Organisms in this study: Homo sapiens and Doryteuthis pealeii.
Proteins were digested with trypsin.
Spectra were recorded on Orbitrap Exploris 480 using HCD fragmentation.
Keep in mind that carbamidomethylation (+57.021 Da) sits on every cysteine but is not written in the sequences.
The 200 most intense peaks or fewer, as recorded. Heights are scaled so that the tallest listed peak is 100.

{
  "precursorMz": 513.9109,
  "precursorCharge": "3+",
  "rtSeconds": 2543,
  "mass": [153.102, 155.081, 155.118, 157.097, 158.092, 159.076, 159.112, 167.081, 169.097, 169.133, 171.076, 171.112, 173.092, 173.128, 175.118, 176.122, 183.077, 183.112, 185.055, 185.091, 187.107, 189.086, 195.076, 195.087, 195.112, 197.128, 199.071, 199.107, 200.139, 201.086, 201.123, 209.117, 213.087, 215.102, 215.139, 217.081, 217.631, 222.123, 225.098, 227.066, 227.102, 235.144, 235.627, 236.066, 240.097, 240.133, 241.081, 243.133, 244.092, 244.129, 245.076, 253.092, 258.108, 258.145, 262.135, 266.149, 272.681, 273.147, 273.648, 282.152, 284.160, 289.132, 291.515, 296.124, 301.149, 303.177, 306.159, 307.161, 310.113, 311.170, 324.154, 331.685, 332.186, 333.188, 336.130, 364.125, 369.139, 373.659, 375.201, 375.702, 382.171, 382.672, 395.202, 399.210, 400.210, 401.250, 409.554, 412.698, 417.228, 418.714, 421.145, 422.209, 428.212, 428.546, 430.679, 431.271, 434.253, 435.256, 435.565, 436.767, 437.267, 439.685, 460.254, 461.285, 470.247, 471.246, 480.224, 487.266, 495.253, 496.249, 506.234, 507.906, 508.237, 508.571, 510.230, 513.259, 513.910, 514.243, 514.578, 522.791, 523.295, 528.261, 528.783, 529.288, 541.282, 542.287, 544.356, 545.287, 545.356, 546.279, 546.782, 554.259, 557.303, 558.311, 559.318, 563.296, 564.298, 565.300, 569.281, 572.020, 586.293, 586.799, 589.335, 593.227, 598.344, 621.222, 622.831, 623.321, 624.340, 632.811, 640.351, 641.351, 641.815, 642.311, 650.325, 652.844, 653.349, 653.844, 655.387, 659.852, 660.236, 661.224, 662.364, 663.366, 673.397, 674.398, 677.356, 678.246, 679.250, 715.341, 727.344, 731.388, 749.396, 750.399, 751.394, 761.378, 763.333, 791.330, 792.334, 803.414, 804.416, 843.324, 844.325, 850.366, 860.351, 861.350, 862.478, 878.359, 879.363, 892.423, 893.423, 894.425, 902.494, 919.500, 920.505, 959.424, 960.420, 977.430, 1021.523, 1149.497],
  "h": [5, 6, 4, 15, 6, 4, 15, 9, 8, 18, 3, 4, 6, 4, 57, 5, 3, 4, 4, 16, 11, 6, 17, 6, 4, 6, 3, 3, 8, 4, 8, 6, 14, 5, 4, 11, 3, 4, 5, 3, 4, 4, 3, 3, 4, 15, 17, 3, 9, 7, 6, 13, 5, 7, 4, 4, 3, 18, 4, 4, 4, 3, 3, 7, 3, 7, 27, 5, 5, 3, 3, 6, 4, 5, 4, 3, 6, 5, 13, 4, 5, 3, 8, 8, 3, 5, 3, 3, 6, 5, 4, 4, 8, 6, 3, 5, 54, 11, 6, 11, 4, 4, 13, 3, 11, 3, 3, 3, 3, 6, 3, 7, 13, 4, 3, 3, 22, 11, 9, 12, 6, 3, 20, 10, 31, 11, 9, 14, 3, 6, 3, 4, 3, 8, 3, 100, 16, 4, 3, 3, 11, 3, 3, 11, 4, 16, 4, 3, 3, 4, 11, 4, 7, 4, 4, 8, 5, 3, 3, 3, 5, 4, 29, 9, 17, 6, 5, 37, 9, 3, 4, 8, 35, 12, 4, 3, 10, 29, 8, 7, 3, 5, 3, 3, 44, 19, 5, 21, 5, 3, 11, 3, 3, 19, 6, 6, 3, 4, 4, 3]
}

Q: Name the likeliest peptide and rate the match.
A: (pyro)-QEQDHGLSVEKMR - 0.99

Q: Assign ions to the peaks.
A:
y1-NH3 158.092
internal SV-CO 159.112
internal SV-H2O 169.097
internal GL 171.112
internal LS-CO 173.128
y1 175.118
y1 isotope 176.122
internal LS-H2O 183.112
internal SV 187.107
internal HG 195.087
internal LS 201.123
y3-NH3^2 209.117
a2 213.087
y3^2 217.631
internal DH-CO 225.098
internal EQ-H2O 240.097
internal EK-H2O 240.133
b2 241.081
internal QD 244.092
internal DH 253.092
internal EQ 258.108
internal EK 258.145
y4-H2O^2 273.147
y4-H2O^2 isotope 273.648
y4^2 282.152
y2-NH3 289.132
y2 306.159
y2 isotope 307.161
internal DHG 310.113
y5^2 331.685
y5^2 isotope 332.186
b3 369.139
y6^2 375.201
y6^2 isotope 375.702
internal HGLS 395.202
y3-NH3 417.228
b8-H2O^2 430.679
y3 434.253
y3 isotope 435.256
b8^2 439.685
y8^2 460.254
precursor-H2O^3 507.906
precursor-NH3^3 508.237
precursor-NH3^3 isotope 508.571
precursor^3 513.910
precursor^3 isotope 514.243
precursor^3 2nd isotope 514.578
y9^2 528.783
y9^2 isotope 529.288
y4-H2O 545.287
y4 563.296
y4 isotope 564.298
y4 2nd isotope 565.300
y10^2 586.293
y10^2 isotope 586.799
a5 593.227
b5 621.222
y11-NH3^2 641.815
y11-NH3^2 isotope 642.311
y11^2 650.325
b6-H2O 660.236
b6-NH3 661.224
y5 662.364
y5 isotope 663.366
b6 678.246
b6 isotope 679.250
y6-H2O 731.388
y6 749.396
y6 isotope 750.399
a7 763.333
b7 791.330
b7 isotope 792.334
a8 850.366
b8-H2O 860.351
b8-H2O isotope 861.350
y7 862.478
b8 878.359
b8 isotope 879.363
y8 919.500
y8 isotope 920.505
b9-H2O 959.424
b9-H2O isotope 960.420
b9 977.430

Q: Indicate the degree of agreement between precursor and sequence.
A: The theoretical value, m/z 513.9122, yields a relative error of -2.5 ppm.

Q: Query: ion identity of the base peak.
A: The peak at m/z 563.296 comes from y4, that is, the last 4 residues (EKMR), charge 1+.